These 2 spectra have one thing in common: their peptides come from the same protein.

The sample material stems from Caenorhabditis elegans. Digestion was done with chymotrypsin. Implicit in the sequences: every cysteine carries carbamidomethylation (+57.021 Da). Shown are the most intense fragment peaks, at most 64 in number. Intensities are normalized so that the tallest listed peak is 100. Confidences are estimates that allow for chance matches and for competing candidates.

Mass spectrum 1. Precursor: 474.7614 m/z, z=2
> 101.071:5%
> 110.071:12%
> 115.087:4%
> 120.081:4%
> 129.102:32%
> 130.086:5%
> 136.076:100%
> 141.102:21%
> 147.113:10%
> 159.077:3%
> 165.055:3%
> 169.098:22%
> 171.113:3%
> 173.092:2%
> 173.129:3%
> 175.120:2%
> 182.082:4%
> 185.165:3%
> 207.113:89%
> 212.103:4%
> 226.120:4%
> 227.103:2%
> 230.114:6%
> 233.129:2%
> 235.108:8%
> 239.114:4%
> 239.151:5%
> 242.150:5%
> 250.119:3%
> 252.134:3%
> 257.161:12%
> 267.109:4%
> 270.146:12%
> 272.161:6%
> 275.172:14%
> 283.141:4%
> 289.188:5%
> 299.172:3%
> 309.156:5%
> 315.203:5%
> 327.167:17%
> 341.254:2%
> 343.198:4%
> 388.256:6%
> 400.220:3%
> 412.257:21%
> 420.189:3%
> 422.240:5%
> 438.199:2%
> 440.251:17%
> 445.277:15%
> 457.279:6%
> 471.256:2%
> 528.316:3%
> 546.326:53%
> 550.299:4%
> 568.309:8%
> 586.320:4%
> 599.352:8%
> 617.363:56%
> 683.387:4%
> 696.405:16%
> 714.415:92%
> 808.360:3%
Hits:
1) AYPATGLQK 99%
Labelled peaks: 147.11 -> y1+ | 275.17 -> y2+ | 388.26 -> y3+ | 445.28 -> y4+ | 546.33 -> y5+ | 617.36 -> y6+ | 714.42 -> y7+ | 235.11 -> b2+ | 129.10 -> y1-H2O+ | 130.09 -> y1-NH3+ | 257.16 -> y2-H2O+ | 528.32 -> y5-H2O+ | 599.35 -> y6-H2O+ | 696.41 -> y7-H2O+ | 207.11 -> a2+ | 141.10 -> PA-CO internal | 159.08 -> TG internal | 169.10 -> PA internal | 171.11 -> GL internal | 173.09 -> AT internal | 212.10 -> ATG-H2O internal | 230.11 -> ATG internal | 242.15 -> LQ internal | 252.13 -> PAT-H2O internal | 270.15 -> PAT internal | 272.16 -> TGL internal | 299.17 -> GLQ internal | 327.17 -> PATG internal | 343.20 -> ATGL internal | 400.22 -> TGLQ internal | 440.25 -> PATGL internal | 568.31 -> PATGLQ internal | 101.07 -> immonium Q | 136.08 -> immonium Y

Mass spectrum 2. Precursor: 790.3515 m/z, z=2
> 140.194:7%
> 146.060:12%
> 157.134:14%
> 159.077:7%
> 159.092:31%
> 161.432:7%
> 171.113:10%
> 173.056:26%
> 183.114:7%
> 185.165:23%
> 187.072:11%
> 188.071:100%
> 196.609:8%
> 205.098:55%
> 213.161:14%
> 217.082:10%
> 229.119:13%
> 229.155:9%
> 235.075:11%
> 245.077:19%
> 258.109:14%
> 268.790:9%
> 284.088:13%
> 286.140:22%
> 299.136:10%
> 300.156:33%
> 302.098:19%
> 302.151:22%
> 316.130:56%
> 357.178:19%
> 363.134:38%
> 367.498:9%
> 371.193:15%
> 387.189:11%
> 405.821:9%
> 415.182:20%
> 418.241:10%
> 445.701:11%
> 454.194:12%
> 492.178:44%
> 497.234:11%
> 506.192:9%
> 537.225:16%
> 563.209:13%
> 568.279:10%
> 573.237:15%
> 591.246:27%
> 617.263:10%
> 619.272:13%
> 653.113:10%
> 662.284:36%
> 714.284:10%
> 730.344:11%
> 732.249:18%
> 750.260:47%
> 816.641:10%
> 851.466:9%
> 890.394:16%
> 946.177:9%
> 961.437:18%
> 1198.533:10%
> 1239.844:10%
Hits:
1) M(ox)SQEVAIDALGDEW 99%
Labelled peaks: 205.10 -> y1+ | 506.19 -> y4+ | 619.27 -> y5+ | 235.08 -> b2+ | 363.13 -> b3+ | 492.18 -> b4+ | 591.25 -> b5+ | 662.28 -> b6+ | 890.39 -> b8+ | 961.44 -> b9+ | 316.13 -> y2-H2O+ | 299.14 -> b3-CH4SO+ | 573.24 -> b5-H2O+ | 284.09 -> GDE-H2O internal | 286.14 -> LGD internal | 300.16 -> EVA internal | 302.10 -> GDE internal | 357.18 -> QEV internal | 371.19 -> AIDA internal | 415.18 -> LGDE internal | 159.09 -> immonium W

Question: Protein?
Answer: Small ribosomal subunit protein eS6 (rps-6, Q9NEN6).

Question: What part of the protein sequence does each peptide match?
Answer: AYPATGLQK (6-14), MSQEVAIDALGDEW (32-45).

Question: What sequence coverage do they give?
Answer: 23 of its 246 residues (9%).